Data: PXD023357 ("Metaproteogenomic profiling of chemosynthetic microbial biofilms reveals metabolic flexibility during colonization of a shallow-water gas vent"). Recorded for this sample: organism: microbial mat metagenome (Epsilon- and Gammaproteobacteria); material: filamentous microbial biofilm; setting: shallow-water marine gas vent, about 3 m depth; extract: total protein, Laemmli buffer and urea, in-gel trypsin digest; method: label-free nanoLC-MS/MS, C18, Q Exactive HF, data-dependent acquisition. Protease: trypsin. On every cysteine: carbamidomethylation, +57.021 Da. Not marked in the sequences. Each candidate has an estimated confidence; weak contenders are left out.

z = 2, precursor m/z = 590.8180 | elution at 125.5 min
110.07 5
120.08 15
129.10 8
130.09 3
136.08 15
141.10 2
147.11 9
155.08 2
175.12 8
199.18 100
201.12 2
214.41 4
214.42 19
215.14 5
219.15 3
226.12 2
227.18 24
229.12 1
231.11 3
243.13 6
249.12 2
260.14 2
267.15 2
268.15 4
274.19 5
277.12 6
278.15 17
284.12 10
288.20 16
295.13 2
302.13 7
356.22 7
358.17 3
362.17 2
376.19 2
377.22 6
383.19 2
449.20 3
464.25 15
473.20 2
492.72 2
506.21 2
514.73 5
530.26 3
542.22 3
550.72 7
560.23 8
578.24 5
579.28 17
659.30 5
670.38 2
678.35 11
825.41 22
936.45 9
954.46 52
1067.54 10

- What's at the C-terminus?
  K, lysine.

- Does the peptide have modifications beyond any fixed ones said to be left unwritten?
  No, nothing to report.

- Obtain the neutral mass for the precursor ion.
  M = (m/z − 1.00728) × 2 = 1179.621 Da.

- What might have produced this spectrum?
  IIEFVDSVMK
Reliability: 0.99

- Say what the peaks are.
  120.08 is imm F | 129.10 is y1-H2O | 130.09 is y1-NH3 | 147.11 is y1 | 199.18 is a2 | 215.14 is int IE-CO | 227.18 is b2 | 243.13 is int IE | 249.12 is int EF-CO | 260.14 is y2-H2O | 277.12 is int EF | 278.15 is y2 | 284.12 is int VDS-H2O | 302.13 is int VDS | 356.22 is b3 | 358.17 is int EFV-H2O | 362.17 is int FVD | 376.19 is int EFV | 377.22 is y3 | 449.20 is int FVDS | 464.25 is y4 | 579.28 is y5 | 678.35 is y6 | 825.41 is y7 | 936.45 is y8-H2O | 954.46 is y8 | 1067.54 is y9